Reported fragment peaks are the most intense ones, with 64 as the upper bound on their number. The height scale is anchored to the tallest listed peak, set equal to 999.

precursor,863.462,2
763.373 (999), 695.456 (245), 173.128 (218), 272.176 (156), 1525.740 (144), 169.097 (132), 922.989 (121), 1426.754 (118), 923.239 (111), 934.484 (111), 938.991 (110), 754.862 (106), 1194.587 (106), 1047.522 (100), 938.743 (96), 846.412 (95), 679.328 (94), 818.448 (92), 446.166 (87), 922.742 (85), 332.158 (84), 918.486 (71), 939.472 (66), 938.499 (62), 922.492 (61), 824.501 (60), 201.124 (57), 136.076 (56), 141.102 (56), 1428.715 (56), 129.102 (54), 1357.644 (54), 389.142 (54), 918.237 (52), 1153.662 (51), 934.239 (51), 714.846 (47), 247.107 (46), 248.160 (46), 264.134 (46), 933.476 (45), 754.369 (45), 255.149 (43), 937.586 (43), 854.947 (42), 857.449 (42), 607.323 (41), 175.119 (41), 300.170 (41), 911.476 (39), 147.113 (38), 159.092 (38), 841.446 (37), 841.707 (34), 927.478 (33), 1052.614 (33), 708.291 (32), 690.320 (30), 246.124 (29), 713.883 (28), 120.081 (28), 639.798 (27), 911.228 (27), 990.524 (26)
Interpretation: WIGSETDLEPPVVKR (0.99)
PTMs: none
Formula: C78H124N20O24
Monoisotopic mass: 1724.9097 Da
Matched intensity: 17%
Cleavages seen: 7 of 14
Protein match: Protein phosphatase 1 regulatory subunit 12A (Ppp1r12a, Q9DBR7)
Location: 17-31
Observed mass: 1724.909 Da
Explained peaks:
mz,ion
159.092,immonium W
175.119,y1
272.176,a2
300.170,b2
695.456,y6
713.883,y13^2+
824.501,y7
854.947,parent-17^2+
937.586,y8
1052.614,y9
1153.662,y10
1426.754,y13

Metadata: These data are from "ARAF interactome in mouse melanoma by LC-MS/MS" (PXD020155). Material from Mus musculus was analysed. Conditions of this sample: strain: NRAS-mutated mouse melanoma cells; material: cultured melanoma cells; medium: HAM F-12 with 10% fetal bovine serum; extract: anti-ARAF immunoprecipitation, on-bead tryptic digest. The digestion used trypsin. Instrument: Q Exactive HF-X; fragmentation: HCD.